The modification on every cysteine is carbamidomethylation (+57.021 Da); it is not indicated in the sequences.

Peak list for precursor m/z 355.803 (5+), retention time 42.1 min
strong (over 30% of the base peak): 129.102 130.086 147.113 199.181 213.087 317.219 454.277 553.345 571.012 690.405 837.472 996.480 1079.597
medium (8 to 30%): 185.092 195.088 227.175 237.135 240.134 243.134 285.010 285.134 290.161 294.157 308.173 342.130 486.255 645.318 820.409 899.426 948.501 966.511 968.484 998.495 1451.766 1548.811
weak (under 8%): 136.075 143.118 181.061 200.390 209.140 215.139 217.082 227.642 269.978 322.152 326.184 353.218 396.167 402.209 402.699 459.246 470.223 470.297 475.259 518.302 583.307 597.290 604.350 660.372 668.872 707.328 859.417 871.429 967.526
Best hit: ILPDEKLEFHVHGIK
Conf.: very high
Elemental formula: C83H131N21O22
Explained intensity: 72%
Bond coverage: 12 of 14
Precursor neutral mass: 1773.979 Da
Order taken from the database: G13-I14
Interpreted peaks:
129.102: y1-H2O
130.086: y1-NH3
147.113: y1
185.092: internal-PD-CO
195.088: internal-HG
199.181: a2
209.140: internal-HV-CO
213.087: internal-PD
215.139: internal-LE-CO
227.175: b2
227.642: y4(2+)
237.135: internal-HV
243.134: internal-LE
285.134: internal-FH
294.157: internal-VHG
308.173: internal-HGI
317.219: y3
342.130: internal-PDE
454.277: y4
470.223: internal-PDEK
486.255: internal-DEKL
553.345: y5
583.307: internal-PDEKL
604.350: y10(2+)
668.872: y11(2+)
690.405: y6
837.472: y7
948.501: y8-H2O
966.511: y8
1079.597: y9
1451.766: y12
1548.811: y13

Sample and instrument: Sample details: organism: Treponema phagedenis; material: cell pellet. Proteins were proteolysed with trypsin. Note that the instrument was Q Exactive.